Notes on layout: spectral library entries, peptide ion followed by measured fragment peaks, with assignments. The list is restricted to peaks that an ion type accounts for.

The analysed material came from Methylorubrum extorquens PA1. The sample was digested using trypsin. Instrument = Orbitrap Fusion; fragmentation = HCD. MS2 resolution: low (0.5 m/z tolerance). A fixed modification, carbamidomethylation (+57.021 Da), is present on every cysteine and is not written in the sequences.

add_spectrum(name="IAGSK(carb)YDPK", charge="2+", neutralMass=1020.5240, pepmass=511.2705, peaks=[(129.12, 47, "y1-H2O+"), (136.19, 4, "imm(Y)"), (147.19, 7, "y1+"), (157.11, 38, "a2+"), (185.16, 24, "b2+"), (226.14, 17, "y2-H2O+"), (242.12, 9, "b3+"), (244.16, 100, "y2+"), (482.43, 4, "b5-H2O+"), (522.26, 8, "y4+"), (693.46, 5, "y5+"), (763.39, 6, "y6-NH3+"), (778.50, 11, "b7+"), (820.49, 6, "y7-NH3+"), (837.49, 20, "y7+"), (838.62, 6, "y7+ M+1"), (891.51, 4, "y8-NH3+"), (908.56, 8, "y8+")])
Chance of being right: 90%